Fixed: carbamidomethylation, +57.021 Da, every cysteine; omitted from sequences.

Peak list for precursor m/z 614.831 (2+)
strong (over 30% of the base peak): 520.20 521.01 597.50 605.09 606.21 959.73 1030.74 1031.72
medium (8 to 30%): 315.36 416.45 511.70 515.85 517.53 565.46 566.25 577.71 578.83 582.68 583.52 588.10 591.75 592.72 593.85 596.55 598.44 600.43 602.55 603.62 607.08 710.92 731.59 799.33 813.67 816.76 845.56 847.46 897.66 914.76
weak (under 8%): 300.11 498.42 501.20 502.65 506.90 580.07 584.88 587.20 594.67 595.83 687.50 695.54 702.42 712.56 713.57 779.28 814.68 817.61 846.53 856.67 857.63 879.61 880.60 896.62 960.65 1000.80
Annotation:
315.36	y3 +PAK
416.45	y4 +T
517.53	y5 +T
731.59	y7 +DV
845.56	y8 +N
959.73	y9 +N
1030.74	y10 +A
515.85	y10++
565.46	y11++ +V
498.42	b5
712.56	b7 +DV
813.67	b8 +T
914.76	b9 +T
713.57	y7-H2O
596.55	b6-NH3
695.54	b7-NH3
896.62	b9-H2O
897.66	b9-NH3
606.21	precursor-H2O++
814.68	b8 isotope
846.53	y8 isotope
960.65	y9 isotope
1031.72	y10 isotope
Interpretation: VVANNDVTTPAK (confidence 0.99)
PTMs: none
Chemical formula: C52H89N15O19
Share of listed intensity explained: 46%
Bonds covered: 8 of 11
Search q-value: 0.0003

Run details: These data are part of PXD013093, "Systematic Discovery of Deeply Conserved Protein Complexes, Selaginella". Source organism: Selaginella moellendorffii. Recorded for this sample: run type: fraction series; material: green tissue; extract: native protein extract, size exclusion chromatography; fraction: SEC fraction 30. Digest: trypsin. The peptides were measured on Orbitrap Fusion Lumos. Fragment masses are of low resolution, good to about 0.5 m/z.